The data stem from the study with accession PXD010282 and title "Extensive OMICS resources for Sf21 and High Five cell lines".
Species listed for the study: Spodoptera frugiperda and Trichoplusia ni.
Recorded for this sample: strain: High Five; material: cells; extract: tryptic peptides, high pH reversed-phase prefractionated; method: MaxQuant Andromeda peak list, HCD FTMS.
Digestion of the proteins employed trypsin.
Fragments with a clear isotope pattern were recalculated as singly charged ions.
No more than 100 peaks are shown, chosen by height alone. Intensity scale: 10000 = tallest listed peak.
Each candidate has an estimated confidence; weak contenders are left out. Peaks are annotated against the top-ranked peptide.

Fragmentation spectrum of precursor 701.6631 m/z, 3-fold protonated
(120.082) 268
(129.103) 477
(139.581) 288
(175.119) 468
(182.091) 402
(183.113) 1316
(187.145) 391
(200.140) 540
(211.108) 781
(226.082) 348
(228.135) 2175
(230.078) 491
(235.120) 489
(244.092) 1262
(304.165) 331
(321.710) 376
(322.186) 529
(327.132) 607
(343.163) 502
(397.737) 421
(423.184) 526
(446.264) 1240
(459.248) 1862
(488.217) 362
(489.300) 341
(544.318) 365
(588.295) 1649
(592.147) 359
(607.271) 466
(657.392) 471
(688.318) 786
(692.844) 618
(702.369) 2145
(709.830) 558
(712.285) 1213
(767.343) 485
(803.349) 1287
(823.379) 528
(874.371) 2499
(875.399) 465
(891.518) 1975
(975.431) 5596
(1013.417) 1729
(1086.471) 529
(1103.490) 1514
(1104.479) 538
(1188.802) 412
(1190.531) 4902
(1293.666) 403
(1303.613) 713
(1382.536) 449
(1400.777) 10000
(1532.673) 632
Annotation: y1 = 175.119, y2 = 322.186, y3 = 459.248, y5 = 688.318, y6 = 803.349, y7 = 874.371, y8 = 975.431, y8^2 = 488.217, y9 = 1103.490, y10 = 1190.531, y11 = 1303.613, y13 = 1532.673, y14^2 = 823.379, b2 = 228.135, y9-NH3 = 1086.471, b2-NH3 = 211.108, a2 = 200.140, int NE-H2O = 226.082, int DN = 230.078, int NE = 244.092, int IDN = 343.163, immonium F = 120.082
Assignment: LNETIDNLSQTAN[+0.9840]NDHFR [0.95]
Mods: deamidation on N13; Calculated mass: 2101.9665 Da; Bond coverage: 13 of 17